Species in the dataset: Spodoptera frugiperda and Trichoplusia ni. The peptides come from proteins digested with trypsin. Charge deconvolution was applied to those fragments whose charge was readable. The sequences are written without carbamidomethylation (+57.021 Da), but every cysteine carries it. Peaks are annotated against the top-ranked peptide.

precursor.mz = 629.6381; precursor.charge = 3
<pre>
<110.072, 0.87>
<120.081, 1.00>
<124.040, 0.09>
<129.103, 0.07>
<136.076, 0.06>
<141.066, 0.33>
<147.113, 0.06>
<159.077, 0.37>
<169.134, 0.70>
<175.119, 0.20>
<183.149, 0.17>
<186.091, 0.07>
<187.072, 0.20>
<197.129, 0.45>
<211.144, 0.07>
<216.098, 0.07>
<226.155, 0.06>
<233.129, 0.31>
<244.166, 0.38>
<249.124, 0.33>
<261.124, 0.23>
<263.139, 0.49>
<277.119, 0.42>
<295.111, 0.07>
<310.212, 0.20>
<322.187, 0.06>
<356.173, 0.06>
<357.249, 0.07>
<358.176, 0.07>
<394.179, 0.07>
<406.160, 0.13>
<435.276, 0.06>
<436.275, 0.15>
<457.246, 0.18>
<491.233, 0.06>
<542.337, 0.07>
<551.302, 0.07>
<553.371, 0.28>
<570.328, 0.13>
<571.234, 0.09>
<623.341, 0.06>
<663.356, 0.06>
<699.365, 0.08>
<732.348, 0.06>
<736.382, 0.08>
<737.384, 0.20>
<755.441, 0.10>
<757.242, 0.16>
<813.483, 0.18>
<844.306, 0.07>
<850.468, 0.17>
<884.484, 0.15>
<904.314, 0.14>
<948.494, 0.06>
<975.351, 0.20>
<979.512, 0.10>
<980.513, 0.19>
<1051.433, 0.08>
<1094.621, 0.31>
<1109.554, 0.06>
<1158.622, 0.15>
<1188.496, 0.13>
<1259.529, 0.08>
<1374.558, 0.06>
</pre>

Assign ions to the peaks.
[(147.113, "y1"), (244.166, "y2"), (357.249, "y3"), (553.371, "y5"), (813.483, "y7"), (757.242, "b6"), (904.314, "b7"), (975.351, "b8"), (129.103, "y1-H2O"), (226.155, "y2-H2O"), (310.212, "int PVI"), (358.176, "int PYP"), (457.246, "int VPYP"), (570.328, "int PYPVI"), (110.072, "immonium H"), (120.081, "immonium F"), (136.076, "immonium Y")]

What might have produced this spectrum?
MDEDHEFAVPYPVIPK
Confidence: confident, 99%
Other possibilities: none in contention

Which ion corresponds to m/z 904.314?
m/z 904.314 corresponds to b7, i.e. the first 7 residues (MDEDHEF), charge 1+.

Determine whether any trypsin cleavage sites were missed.
No missed sites.

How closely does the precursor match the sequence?
With a calculated m/z of 629.6380, the error comes to +0.2 ppm.